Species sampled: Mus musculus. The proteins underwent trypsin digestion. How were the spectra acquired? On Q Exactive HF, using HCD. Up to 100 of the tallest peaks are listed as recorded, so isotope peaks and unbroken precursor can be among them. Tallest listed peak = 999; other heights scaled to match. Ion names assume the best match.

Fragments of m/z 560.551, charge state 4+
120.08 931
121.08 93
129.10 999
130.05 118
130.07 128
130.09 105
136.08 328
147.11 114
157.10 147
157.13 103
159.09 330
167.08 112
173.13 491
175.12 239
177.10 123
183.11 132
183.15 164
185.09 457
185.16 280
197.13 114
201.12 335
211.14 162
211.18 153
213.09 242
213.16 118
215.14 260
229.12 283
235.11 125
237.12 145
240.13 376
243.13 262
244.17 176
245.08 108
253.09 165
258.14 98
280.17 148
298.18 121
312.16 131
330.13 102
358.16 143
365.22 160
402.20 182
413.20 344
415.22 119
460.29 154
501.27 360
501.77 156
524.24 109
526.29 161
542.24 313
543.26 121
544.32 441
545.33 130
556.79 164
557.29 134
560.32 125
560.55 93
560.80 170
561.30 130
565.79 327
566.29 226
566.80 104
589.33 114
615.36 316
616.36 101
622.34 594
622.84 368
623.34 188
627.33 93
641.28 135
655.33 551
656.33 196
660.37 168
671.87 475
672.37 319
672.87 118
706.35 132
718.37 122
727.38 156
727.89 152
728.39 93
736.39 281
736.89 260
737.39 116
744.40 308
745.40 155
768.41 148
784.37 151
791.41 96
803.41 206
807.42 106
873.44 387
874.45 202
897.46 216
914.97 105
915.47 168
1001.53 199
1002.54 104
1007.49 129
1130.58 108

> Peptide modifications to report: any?
None to report.

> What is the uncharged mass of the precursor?
Take the m/z, subtract 1.00728, multiply what remains by 4, and you get 2238.175 Da.

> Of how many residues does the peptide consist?
The peptide has 20 residues.

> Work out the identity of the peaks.
147.11: y1, 244.17: y2, 544.32: y5, 615.36: y6, 744.40: y7, 873.44: y8, 1001.53: y9, 501.27: y9 2+, 1130.58: y10, 565.79: y10 2+, 622.34: y11 2+, 415.22: y11 3+, 671.87: y12 2+, 736.39: y13 2+, 914.97: y16 2+, 211.14: b2, 298.18: b3, 526.29: b5, 655.33: b6, 768.41: b7, 897.46: b8, 129.10: y1-H2O, 130.09: y1-NH3, 556.79: y10-H2O 2+, 280.17: b3-H2O, 183.15: a2, 627.33: a6, 560.55: parent 4+, 330.13: int(EEA), 358.16: int(LDE), 413.20: int(PSLD), 542.24: int(PSLDE), 501.77: y9 2+ M+1, 545.33: y5 M+1, 557.29: y10-H2O 2+ M+1, 560.80: parent 4+ M+1, 566.29: y10 2+ M+1, 566.80: y10 2+ M+2, 616.36: y6 M+1, 622.84: y11 2+ M+1, 623.34: y11 2+ M+2, 656.33: b6 M+1, 672.37: y12 2+ M+1, 672.87: y12 2+ M+2, 736.89: y13 2+ M+1, 737.39: y13 2+ M+2, 745.40: y7 M+1, 874.45: y8 M+1, 915.47: y16 2+ M+1, 1002.54: y9 M+1

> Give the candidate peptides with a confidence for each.
IPSLDELEVIEKEEAGSRPK (high)